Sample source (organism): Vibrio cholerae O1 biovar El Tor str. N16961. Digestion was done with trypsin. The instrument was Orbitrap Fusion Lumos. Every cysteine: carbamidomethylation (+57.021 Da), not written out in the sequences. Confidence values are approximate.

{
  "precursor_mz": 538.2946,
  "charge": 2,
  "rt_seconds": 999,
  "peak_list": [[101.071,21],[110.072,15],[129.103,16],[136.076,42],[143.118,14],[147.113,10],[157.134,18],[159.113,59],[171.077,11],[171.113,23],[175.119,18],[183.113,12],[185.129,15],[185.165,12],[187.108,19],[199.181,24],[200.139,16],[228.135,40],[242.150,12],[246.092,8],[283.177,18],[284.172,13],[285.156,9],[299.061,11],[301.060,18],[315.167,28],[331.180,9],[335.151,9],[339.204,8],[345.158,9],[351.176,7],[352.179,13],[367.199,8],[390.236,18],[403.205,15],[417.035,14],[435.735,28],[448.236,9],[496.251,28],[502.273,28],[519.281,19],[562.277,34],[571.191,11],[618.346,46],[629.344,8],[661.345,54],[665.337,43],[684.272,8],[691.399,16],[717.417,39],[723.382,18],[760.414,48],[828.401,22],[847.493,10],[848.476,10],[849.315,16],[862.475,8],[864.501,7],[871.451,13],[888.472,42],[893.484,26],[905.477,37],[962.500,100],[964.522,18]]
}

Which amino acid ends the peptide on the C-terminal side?
Lysine (K).

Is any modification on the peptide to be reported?
No, there is none to report.

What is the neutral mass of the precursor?
It is 1074.575 Da, since (m/z − 1.00728) × 2 gives that value.

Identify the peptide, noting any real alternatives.
#1 IGGMVVEGSVK (prob. 99%)

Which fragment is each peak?
129.10 (y1-H2O) | 143.12 (a2) | 147.11 (y1) | 171.11 (b2) | 200.14 (a3) | 228.14 (b3) | 246.09 (int(GGM)) | 345.16 (int(GGMV)) | 390.24 (y4) | 519.28 (y5) | 618.35 (y6) | 717.42 (y7) | 905.48 (y9) | 962.50 (y10)
Probably mixed in: SVQVVNLCR, 2+, precursor 537.79. Ions: 175.12 (y1) | 187.11 (b2) | 315.17 (b3) | 335.15 (y2) | 448.24 (y3) | 562.28 (y4) | 661.35 (y5) | 760.41 (y6) | 888.47 (y7)